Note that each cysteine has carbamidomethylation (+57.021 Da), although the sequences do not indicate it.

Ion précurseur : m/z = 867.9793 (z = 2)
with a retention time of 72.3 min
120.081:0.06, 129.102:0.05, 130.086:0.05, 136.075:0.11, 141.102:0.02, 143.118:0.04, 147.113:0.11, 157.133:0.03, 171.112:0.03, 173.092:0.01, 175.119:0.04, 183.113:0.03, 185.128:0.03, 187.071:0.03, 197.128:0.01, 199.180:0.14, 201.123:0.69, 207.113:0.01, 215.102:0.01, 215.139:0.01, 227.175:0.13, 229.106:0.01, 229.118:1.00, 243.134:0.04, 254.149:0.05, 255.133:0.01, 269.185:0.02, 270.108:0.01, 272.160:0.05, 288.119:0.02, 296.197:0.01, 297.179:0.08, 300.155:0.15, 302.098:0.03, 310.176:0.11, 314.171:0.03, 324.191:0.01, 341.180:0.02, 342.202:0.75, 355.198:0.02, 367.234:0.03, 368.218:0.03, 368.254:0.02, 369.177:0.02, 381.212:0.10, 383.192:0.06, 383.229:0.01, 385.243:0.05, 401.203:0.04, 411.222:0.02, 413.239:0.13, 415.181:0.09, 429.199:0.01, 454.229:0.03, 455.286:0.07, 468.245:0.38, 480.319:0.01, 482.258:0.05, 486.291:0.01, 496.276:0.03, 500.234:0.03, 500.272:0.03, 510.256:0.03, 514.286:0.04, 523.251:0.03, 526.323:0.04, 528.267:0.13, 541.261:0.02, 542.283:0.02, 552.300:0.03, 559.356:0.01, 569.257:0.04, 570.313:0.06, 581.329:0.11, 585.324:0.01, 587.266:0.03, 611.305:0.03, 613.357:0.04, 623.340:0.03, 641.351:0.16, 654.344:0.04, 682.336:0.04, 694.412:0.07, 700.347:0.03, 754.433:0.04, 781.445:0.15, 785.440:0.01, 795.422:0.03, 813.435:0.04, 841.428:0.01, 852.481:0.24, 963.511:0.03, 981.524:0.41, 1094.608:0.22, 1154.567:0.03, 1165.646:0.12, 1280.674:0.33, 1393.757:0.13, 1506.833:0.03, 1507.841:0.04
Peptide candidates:
1. DILLDALEASLISAYK	99%
Formula: C79H131N17O26
Intensity explained: 80%
Cleavages seen: 14 of 15
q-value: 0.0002
Taxon: Tepidanaerobacter acetatoxydans
Precursor neutral mass: 1733.944 Da
Peak assignments:
129.10: y1-H2O
130.09: y1-NH3
136.08: imm(Y)
147.11: y1
157.13: int AL-CO
185.13: int AL
187.07: int DA
199.18: int IL-CO
201.12: a2
215.14: int LE-CO
227.18: int IL
229.12: b2
243.13: int LE
254.15: int ASL-H2O
270.11: int EAS-H2O
272.16: int ASL
288.12: int EAS
300.16: int LDA
310.18: y2
314.17: int ALE
324.19: b3-H2O
342.20: b3
381.21: y3
385.24: int ASLI
401.20: int LEAS
413.24: int LLDA
429.20: int DALE
455.29: b4
468.25: y4
482.26: y9-H2O 2+
552.30: b5-H2O
570.31: b5
581.33: y5
613.36: a6
623.34: b6-H2O
641.35: b6
694.41: y6
754.43: b7
781.45: y7
852.48: y8
963.51: y9-H2O
981.52: y9
1094.61: y10
1165.65: y11
1280.67: y12
1393.76: y13
1506.83: y14
1507.84: y14 iso1

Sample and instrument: Sample conditions: organism: SEM1b microbial consortium (Ruminiclostridium thermocellum, Coprothermobacter proteolyticus, Methanothermobacter thermautotrophicus and others); material: cells from culture; medium: spruce cellulose medium; time: 18 h. Proteolysis was carried out with trypsin. Run on Q Exactive, fragmented with HCD.